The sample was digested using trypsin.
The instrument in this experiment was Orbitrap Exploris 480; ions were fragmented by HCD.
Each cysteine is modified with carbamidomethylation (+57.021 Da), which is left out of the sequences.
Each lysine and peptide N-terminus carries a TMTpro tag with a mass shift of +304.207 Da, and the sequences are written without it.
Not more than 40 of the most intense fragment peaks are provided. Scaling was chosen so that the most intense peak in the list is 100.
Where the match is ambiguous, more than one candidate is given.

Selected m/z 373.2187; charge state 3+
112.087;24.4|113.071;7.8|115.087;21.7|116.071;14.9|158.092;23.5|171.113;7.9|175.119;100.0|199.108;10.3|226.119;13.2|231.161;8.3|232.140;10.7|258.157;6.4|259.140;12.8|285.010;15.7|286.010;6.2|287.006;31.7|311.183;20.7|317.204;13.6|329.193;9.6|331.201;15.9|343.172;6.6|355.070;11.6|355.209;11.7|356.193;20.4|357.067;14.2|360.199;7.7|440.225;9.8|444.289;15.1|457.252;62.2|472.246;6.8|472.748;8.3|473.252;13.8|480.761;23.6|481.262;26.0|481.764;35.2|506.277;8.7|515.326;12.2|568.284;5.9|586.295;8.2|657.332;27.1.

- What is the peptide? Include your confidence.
  RAEPQGR
Estimated confidence: 99%
Next best: none in contention

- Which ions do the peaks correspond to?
  175.119: y1+ | 232.140: y2+ | 360.199: y3+ | 457.252: y4+ | 586.295: y5+ | 657.332: y6+ | 231.161: b1++ | 331.201: b3++ | 158.092: y1-NH3+ | 343.172: y3-NH3+ | 440.225: y4-NH3+ | 568.284: y5-H2O+ | 515.326: b2-NH3+ | 226.119: PQ internal | 112.087: immonium R-NH3

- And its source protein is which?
  Telomerase RNA component interacting RNase (TRIR, Q9BQ61), residues 7 to 13.

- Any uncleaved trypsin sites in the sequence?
  Number missed: 1, directly after R1.